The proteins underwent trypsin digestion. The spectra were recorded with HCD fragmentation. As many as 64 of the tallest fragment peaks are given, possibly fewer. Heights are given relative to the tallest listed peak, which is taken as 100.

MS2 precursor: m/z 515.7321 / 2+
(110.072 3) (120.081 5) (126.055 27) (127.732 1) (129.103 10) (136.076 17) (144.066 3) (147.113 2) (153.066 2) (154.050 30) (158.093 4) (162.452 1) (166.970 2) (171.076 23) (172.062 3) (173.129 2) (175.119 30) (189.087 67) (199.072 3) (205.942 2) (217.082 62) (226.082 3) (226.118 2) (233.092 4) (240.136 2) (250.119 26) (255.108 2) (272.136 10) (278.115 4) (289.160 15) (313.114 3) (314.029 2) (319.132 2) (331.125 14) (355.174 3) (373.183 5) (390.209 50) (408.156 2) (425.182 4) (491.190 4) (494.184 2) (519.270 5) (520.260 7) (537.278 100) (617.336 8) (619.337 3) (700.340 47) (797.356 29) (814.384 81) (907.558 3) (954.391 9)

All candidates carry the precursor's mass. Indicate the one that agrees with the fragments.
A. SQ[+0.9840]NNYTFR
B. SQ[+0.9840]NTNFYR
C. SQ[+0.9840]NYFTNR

Answer: C
How many b and y ions does each candidate match? 5 for A, 5 for B and 9 for C.

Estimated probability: 0.99
Fragment matches:
- y1 +R, 175.119
- y2 +N, 289.160
- y3 +T, 390.209
- y4 +F, 537.278
- y5 +Y, 700.340
- y6 +N, 814.384
- b2 +SQ[+0.9840], 217.082
- b3 +N, 331.125
- b4 +Y, 494.184
- y1-NH3, 158.093
- y2-NH3, 272.136
- y3-NH3, 373.183
- y4-H2O, 519.270
- y6-NH3, 797.356
- b2-H2O, 199.072
- b3-H2O, 313.114
- a2, 189.087
- int. NY-CO, 250.119
- int. NY, 278.115
- int. NYF, 425.182
- imm. F, 120.081
- imm. Y, 136.076